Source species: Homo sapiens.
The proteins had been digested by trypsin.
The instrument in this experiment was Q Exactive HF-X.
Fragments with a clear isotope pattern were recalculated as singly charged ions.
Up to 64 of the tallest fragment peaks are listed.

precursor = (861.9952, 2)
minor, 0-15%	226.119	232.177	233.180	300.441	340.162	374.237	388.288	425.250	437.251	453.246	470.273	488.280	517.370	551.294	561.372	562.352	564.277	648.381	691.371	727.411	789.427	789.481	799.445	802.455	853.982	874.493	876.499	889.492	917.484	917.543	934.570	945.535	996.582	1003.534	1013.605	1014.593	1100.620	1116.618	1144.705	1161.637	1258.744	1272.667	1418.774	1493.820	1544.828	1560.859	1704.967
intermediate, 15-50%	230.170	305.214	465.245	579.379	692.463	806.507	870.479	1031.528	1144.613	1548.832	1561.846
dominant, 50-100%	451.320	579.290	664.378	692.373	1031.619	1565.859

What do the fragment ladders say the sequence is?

The precursor is at m/z 861.9952, its charge is 2+, and its neutral mass is 1721.976 Da.

y series, C-terminal end first, starting from the mass of water plus a proton (19.018):
y1 451.320: +432.302 = K(+304.21)
y2 579.379: +128.059 = Q
y3 692.463: +113.084 = L/I
y4 806.507: +114.044 = N
y5 934.570: +128.063 = Q
y6 1031.619: +97.049 = P
y7 1144.705: +113.086 = L/I
y8 1258.744: +114.039 = N
Remainder from the last y ion to MH+: 464.24 = C(+57.02) with the terminal +304.21

From a start of one proton (1.007), the b ions read from the N-terminal end:
b1 465.245: +464.238 = C(+57.02) with the terminal +304.21
b2 579.290: +114.045 = N
b3 692.373: +113.083 = L/I
b4 789.427: +97.054 = P
b5 917.484: +128.057 = Q
b6 1031.528: +114.044 = N
b7 1144.613: +113.085 = L/I
b8 1272.667: +128.054 = Q
Remaining mass between the last b ion and MH+ - H2O: 432.31 = K(+304.21)

The matching peptide is (+304.21)-C(+57.02)NLPQNLQK(+304.21); 1721.974 Da is its calculated mass. These steps cannot tell L from I.

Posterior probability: 99%
Fragment matches:
692.373	b3
1031.619	y6
579.290	b2
664.378	a3
451.320	y1
579.379	y2
465.245	b1
806.507	y4
305.214	whole tag
1031.528	b6
692.463	y3
1144.613	b7
917.484	b5
1272.667	b8
340.162	internal PQN
551.294	a2
453.246	internal NLPQ
226.119	internal PQ
562.352	y2-NH3
437.251	a1
1014.593	y6-NH3
1144.705	y7
1258.744	y8
934.570	y5
789.427	b4
561.372	y2-H2O
917.543	y5-NH3
1116.618	a7
889.492	a5
1003.534	a6
789.481	y4-NH3